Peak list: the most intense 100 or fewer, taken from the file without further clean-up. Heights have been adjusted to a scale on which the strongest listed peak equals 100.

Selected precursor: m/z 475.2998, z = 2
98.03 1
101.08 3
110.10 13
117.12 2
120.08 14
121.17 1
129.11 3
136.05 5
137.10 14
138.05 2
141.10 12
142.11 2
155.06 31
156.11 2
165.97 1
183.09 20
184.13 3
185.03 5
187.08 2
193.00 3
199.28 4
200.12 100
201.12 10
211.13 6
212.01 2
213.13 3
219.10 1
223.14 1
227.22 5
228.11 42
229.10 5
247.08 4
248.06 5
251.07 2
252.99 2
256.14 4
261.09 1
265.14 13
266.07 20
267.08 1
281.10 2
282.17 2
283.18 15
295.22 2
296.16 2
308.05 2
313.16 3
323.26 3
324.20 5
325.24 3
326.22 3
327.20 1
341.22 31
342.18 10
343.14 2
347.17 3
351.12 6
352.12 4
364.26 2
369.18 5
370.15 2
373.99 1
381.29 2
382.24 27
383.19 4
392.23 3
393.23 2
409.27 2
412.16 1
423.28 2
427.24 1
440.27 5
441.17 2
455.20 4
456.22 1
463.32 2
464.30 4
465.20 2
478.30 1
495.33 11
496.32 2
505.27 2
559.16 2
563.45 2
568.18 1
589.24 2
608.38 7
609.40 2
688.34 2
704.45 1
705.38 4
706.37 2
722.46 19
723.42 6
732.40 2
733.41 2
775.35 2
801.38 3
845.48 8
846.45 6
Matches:
1) NINLIVQK[Label:13C(6)15N(2)] [near certain, 99%]
Mods: a heavy SILAC label on K8 | Intensity explained: 53% | Backbone bonds with an ion: 6 of 7 | Precursor neutral mass: 948.585 Da
Fragment ions: a2+ 200.12 | b2+ 228.11 | y1+ 155.06 | y3+ 382.24 | y2-NH3+ 266.07 | y6+ 722.46 | y2+ 283.18 | y1-H2O+ 137.10 | y2-H2O+ 265.14 | y4+ 495.33 | b3+ 342.18 | y5+ 608.38 | b2-NH3+ 211.13 | y6+ 13C 723.42 | b3-H2O+ 324.20 | b4+ 455.20 | y3+ 13C 383.19 | y4+ 13C 496.32 | y5+ 13C 609.40 | b4+ 13C 456.22

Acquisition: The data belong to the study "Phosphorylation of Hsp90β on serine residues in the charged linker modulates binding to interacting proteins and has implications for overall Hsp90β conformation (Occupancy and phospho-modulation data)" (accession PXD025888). The biological material was derived from Homo sapiens. Acquired on Orbitrap Fusion. The fragment scans are low resolution (about ±0.5 m/z).